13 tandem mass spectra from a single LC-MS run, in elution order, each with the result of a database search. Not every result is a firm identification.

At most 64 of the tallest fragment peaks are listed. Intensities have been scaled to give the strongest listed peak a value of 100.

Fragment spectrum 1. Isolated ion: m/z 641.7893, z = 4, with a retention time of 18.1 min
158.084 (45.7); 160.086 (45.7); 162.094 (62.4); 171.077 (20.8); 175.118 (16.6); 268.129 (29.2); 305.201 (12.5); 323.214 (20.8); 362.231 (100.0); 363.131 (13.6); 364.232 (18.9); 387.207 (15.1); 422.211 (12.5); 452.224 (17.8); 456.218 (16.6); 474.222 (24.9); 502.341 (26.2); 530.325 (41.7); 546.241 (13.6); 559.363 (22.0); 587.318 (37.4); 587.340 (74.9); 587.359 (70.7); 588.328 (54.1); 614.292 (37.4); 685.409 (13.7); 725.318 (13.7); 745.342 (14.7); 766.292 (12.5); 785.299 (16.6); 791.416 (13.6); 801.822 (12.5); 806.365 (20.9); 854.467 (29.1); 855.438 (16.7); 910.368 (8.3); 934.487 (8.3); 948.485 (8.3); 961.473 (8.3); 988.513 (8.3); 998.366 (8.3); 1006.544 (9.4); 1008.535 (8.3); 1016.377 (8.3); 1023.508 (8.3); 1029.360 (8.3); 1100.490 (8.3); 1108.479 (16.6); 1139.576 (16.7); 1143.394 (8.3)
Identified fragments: no ion series assigned
Call: unknown
Measured neutral mass: 2563.128 Da

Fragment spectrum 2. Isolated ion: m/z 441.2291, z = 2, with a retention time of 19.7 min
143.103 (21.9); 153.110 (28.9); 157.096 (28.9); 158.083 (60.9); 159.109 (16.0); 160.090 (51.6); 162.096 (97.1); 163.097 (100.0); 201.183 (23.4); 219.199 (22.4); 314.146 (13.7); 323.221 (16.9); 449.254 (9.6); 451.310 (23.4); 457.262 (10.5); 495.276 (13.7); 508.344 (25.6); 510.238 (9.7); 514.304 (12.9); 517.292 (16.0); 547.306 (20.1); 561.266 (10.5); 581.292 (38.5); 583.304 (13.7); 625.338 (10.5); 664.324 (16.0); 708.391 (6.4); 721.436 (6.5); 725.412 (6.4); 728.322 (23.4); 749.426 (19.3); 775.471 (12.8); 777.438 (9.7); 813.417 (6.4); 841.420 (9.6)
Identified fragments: no ion series assigned
Call: no peptide assigned
Measured neutral mass: 880.444 Da

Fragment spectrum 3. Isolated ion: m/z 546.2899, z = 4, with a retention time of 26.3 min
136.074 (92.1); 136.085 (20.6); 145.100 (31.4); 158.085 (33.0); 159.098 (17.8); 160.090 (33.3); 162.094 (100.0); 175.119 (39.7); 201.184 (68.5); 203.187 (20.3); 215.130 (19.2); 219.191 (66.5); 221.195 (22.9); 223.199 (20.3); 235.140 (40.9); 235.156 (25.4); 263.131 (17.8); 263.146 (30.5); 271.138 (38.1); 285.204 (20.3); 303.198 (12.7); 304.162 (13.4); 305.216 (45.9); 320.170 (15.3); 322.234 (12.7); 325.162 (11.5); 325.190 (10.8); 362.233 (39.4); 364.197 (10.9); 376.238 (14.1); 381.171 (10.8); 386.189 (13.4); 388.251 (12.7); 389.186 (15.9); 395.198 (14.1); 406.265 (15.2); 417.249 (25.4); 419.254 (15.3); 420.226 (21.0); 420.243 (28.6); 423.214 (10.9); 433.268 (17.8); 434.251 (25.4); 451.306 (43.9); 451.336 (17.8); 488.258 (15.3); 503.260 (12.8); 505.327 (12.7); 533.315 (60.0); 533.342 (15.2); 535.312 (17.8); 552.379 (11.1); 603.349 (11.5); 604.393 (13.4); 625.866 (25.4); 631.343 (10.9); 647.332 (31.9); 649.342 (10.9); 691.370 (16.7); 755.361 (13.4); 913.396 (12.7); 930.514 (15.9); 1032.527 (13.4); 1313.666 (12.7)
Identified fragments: no ion series assigned
Call: no peptide assigned
Measured neutral mass: 2181.130 Da

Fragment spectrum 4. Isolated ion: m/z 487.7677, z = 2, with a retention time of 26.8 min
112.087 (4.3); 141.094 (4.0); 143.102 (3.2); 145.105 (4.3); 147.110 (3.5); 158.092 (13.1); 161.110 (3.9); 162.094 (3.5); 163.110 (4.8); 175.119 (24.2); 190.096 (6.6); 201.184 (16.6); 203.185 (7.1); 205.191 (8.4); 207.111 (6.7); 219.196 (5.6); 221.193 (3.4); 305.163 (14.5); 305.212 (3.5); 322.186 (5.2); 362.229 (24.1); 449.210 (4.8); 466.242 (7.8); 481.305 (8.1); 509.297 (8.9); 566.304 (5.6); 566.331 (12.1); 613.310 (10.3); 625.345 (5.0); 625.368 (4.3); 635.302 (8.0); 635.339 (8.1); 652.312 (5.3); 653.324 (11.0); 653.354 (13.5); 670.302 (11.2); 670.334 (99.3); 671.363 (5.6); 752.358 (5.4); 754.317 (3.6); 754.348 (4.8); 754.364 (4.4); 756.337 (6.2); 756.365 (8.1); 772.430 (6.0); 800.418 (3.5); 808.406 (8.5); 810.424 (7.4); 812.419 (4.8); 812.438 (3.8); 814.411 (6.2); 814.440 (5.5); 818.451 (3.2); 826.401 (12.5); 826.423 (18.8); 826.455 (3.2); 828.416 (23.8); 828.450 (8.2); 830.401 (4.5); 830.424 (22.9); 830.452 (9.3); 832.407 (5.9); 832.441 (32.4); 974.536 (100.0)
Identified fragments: no ion series assigned
Call: not identified
Measured neutral mass: 973.521 Da

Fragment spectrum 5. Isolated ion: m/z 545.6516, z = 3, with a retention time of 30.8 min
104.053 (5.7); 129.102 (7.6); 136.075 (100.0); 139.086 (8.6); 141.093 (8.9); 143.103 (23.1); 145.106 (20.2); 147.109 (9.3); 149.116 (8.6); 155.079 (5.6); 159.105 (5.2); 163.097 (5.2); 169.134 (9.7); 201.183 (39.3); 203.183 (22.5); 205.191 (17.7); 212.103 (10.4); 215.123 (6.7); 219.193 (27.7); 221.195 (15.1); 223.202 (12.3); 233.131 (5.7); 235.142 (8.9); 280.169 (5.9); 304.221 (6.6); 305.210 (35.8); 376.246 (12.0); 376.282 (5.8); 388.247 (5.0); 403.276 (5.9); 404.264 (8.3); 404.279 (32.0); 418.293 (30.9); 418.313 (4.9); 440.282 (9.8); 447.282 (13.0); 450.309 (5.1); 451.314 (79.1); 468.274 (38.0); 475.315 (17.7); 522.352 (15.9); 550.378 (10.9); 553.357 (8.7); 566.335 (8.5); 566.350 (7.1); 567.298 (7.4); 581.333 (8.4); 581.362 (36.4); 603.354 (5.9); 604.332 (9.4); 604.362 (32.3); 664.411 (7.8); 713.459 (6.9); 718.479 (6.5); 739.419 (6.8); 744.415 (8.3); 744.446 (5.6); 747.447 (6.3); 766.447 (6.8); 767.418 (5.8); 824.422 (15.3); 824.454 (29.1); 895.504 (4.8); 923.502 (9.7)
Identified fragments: no ion series assigned
Call: none found
Measured neutral mass: 1633.933 Da

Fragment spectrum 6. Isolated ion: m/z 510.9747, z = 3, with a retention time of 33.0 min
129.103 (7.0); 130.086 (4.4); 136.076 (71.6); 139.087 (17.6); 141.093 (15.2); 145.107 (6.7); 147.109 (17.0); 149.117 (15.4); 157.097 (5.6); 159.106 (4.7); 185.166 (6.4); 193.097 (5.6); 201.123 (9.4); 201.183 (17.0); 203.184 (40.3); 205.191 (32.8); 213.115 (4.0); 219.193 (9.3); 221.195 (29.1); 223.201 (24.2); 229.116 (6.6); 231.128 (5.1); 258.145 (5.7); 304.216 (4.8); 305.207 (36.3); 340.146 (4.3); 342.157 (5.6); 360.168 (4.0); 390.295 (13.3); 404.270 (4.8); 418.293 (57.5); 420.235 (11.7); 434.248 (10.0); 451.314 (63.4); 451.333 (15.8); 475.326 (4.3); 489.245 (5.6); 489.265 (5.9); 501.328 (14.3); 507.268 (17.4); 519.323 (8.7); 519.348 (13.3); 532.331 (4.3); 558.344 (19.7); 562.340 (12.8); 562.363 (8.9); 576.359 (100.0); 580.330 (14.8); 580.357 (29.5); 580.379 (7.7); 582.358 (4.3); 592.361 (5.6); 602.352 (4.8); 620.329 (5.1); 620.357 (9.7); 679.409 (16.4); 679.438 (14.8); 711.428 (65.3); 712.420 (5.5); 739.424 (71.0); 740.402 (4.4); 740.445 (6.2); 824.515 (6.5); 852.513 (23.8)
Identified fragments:
imm. Y: 136.076
int. VE-CO: 201.123
int. VE: 229.116
a(1): 390.295
b(1): 418.293
y(1): 451.314
b(2)-H2O: 501.328
b(2): 519.348
b(3)-H2O: 558.344
y(2)-H2O: 562.340
b(3): 576.359
y(2): 580.357
y(3): 679.438
a(4): 711.428
b(4): 739.424
a(5): 824.515
b(5): 852.513
Call: [iTRAQ8plex]-LTGYIVEK[iTRAQ8plex]
Confidence: about even, 45%
Alternative assignments: [iTRAQ8plex]-ITGYIVEK[iTRAQ8plex] [about even, 45%]
Measured neutral mass: 1529.902 Da

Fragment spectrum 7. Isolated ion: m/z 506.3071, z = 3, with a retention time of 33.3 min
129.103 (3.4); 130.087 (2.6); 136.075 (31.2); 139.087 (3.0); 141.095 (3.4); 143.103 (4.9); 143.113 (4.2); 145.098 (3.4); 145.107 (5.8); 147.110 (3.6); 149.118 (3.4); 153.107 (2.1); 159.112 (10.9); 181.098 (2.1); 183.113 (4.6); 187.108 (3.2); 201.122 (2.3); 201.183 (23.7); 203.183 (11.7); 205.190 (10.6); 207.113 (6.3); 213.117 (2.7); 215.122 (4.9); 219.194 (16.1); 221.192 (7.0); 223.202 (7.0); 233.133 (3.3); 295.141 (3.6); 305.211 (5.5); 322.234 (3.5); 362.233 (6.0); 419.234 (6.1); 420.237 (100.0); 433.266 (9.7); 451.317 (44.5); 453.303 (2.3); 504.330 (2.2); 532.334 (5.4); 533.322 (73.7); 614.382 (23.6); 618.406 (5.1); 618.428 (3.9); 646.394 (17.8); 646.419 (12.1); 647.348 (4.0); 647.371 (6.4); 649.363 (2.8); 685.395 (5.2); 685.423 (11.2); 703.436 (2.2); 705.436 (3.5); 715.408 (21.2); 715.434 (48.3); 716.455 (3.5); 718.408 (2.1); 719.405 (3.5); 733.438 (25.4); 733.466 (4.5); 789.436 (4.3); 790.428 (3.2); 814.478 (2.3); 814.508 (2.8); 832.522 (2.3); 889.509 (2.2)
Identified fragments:
imm. Y: 136.075
whole tag: 305.211
b(1): 420.237
y(1): 451.317
b(2): 533.322
y(2): 614.382
Call: [iTRAQ8plex]-DITLRYK[iTRAQ8plex]
Confidence: less likely, 30%
Alternative assignments: something else [more likely than not, 70%]
Measured neutral mass: 1515.899 Da

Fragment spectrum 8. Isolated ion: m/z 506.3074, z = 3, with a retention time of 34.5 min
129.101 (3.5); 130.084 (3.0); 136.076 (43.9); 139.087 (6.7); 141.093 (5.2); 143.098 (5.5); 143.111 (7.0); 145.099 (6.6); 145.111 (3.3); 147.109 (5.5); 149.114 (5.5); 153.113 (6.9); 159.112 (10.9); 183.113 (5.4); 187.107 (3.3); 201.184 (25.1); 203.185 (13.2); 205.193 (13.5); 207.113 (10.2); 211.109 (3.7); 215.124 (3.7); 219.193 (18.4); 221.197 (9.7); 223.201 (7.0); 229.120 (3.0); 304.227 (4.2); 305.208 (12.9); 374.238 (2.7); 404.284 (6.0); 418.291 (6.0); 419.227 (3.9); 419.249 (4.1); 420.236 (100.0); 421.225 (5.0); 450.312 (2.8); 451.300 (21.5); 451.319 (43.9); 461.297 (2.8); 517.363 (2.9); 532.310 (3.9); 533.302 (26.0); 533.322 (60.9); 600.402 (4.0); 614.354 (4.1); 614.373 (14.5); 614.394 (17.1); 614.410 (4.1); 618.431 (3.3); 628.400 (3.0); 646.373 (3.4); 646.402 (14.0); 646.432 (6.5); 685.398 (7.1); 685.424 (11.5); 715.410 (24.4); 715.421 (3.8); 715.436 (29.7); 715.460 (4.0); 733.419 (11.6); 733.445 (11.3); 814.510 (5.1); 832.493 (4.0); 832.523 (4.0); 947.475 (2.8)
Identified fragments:
imm. Y: 136.076
b(1): 420.236
y(1): 451.319
b(2): 533.322
y(2): 614.373
Call: [iTRAQ8plex]-DITLRYK[iTRAQ8plex]
Confidence: less likely, 35%
Alternative assignments: something else [more likely than not, 65%]
Measured neutral mass: 1515.900 Da

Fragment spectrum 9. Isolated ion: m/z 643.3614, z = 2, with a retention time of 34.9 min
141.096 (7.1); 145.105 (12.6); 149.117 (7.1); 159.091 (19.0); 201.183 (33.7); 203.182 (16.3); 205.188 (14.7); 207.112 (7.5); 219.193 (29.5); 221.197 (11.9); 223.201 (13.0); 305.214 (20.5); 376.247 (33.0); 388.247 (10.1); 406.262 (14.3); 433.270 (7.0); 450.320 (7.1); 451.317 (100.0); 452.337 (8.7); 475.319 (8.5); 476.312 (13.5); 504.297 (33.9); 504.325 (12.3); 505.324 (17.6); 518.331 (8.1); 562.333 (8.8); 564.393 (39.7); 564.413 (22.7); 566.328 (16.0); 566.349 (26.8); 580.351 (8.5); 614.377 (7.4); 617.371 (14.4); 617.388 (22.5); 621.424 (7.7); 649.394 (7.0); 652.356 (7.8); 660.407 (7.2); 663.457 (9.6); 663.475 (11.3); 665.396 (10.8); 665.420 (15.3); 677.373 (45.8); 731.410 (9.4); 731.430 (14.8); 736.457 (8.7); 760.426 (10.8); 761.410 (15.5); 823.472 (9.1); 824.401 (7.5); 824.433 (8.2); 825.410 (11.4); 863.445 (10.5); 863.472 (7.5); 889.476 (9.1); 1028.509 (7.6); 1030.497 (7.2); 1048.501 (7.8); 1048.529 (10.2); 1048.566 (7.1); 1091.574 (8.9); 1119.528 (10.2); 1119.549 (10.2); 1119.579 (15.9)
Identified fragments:
whole tag: 305.214
b(1): 376.247
y(1): 451.317
b(3): 518.331
y(2): 580.351
Call: [iTRAQ8plex]-AAAMGEK[iTRAQ8plex]
Confidence: less likely, 30%
Alternative assignments: something else [more likely than not, 70%]
Measured neutral mass: 1284.708 Da

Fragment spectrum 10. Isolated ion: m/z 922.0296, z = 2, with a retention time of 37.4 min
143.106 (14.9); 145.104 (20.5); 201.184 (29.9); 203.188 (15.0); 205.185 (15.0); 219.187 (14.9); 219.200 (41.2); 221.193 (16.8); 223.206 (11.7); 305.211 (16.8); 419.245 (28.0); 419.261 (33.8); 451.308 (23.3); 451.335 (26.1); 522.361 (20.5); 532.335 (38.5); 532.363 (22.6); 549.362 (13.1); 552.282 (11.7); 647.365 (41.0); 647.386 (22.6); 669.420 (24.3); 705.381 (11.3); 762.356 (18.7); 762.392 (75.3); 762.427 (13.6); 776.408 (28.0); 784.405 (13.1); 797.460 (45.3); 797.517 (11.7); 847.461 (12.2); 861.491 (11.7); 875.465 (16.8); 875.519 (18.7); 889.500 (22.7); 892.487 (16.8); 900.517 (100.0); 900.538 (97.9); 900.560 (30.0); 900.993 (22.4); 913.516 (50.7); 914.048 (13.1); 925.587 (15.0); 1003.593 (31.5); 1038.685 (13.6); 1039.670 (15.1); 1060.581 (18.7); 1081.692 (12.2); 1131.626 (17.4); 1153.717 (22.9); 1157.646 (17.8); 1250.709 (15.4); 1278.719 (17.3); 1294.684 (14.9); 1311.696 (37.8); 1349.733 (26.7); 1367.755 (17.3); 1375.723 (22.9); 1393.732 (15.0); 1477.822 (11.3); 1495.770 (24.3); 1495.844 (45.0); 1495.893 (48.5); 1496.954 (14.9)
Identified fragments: no ion series assigned
Call: no peptide assigned
Measured neutral mass: 1842.045 Da

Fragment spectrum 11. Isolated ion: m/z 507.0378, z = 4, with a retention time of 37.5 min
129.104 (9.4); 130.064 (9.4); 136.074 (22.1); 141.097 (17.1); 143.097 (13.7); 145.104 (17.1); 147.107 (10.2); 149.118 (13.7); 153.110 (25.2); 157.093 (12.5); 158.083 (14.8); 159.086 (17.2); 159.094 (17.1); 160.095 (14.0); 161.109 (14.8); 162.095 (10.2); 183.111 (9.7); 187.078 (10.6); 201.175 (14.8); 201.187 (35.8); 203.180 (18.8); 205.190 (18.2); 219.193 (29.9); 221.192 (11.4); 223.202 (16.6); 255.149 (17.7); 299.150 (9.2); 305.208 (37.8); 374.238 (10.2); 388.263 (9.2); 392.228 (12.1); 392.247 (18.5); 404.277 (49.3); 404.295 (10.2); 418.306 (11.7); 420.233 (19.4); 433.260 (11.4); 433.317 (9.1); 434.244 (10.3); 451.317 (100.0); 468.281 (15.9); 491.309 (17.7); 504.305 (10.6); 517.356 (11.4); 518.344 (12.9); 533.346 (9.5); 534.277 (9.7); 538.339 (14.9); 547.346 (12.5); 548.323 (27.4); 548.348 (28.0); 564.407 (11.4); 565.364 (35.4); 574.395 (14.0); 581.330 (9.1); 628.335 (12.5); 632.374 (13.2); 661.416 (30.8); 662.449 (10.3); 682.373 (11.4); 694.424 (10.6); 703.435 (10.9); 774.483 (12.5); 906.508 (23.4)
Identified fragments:
b(1): 392.247
y(1): 451.317
b(2): 491.309
y(3): 565.364
b(4): 661.416
b(6): 906.508
Call: [iTRAQ8plex]-SVGLMNIDGVAVGGK[iTRAQ8plex]
Confidence: about even, 50%
Alternative assignments: something else [about even, 50%]
Measured neutral mass: 2024.122 Da

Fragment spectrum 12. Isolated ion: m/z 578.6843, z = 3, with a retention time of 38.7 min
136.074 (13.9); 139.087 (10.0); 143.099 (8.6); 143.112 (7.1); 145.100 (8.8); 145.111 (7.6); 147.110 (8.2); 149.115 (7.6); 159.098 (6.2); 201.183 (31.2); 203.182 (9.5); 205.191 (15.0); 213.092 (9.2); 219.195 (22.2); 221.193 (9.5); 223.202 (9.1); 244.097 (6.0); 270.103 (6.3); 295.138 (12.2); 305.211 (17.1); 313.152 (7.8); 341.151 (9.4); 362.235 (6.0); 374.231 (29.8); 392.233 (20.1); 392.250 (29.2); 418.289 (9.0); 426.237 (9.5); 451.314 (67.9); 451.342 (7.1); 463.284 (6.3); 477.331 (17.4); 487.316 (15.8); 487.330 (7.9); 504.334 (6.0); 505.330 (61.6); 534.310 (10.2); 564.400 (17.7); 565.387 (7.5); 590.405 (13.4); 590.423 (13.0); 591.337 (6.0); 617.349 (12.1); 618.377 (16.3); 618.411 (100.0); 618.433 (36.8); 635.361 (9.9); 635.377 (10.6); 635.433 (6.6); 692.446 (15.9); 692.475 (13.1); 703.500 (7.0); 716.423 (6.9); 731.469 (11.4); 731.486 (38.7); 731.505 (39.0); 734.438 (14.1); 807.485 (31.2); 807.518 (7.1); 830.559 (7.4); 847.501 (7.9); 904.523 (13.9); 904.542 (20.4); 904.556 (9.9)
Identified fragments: no ion series assigned
Call: unidentified
Measured neutral mass: 1733.031 Da

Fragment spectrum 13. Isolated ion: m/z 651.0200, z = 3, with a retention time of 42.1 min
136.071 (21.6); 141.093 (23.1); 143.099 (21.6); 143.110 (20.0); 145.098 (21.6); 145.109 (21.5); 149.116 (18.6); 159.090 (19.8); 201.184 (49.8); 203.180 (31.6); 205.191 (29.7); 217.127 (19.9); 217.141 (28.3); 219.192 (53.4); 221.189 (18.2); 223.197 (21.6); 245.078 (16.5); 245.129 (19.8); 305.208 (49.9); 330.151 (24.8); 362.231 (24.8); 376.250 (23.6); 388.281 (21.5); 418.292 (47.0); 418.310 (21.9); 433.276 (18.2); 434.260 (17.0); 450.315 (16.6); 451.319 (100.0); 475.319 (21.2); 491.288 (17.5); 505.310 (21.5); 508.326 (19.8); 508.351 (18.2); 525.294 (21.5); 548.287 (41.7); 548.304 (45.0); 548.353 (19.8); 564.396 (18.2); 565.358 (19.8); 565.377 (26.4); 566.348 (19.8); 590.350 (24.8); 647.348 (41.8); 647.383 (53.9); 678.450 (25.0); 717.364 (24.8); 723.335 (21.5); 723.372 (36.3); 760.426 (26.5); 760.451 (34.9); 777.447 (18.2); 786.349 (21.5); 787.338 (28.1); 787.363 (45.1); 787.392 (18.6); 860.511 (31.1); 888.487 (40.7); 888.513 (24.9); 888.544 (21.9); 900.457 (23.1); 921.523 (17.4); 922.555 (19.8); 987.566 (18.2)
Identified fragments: no ion series assigned
Call: not identified
Measured neutral mass: 1950.038 Da

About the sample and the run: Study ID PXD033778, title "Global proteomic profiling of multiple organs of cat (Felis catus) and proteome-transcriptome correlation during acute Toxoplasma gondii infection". The sample was prepared from Felis catus. Sample conditions: time: 7 days post-infection. Proteolysis: trypsin. The instrument used was TripleTOF 5600.